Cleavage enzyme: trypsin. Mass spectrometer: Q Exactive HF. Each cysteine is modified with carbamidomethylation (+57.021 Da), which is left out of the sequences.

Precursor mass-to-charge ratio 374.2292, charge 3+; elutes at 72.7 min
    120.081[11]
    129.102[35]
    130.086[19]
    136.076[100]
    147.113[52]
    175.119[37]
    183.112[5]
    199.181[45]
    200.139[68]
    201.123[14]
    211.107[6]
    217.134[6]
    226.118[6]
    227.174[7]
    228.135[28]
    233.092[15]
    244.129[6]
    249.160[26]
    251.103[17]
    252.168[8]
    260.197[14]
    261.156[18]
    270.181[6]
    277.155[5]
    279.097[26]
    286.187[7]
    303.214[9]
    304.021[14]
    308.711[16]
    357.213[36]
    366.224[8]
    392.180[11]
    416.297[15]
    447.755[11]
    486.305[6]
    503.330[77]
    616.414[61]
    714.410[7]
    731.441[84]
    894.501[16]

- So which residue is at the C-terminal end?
  Arginine, written R.

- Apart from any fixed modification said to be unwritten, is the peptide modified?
  None to report.

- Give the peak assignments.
  immonium Y = 136.076, y6 = 731.441, y4 = 503.330, y3-NH3(2+) = 200.139, y5 = 616.414, a2 = 199.181, y1 = 175.119, internal YD = 279.097, internal LY-CO = 249.160, internal YD-CO = 251.103, y5(2+) = 308.711, y7 = 894.501, y3 = 416.297, internal IS = 201.123, y7(2+) = 447.755, internal LYD = 392.180, y2 = 303.214, y4(2+) = 252.168, y6(2+) = 366.224, y6-NH3 = 714.410, y2-NH3 = 286.187, b2 = 227.174, y4-NH3 = 486.305, internal LY = 277.155, internal IS-H2O = 183.112

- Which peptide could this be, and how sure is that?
  LLYDISIKR, 99%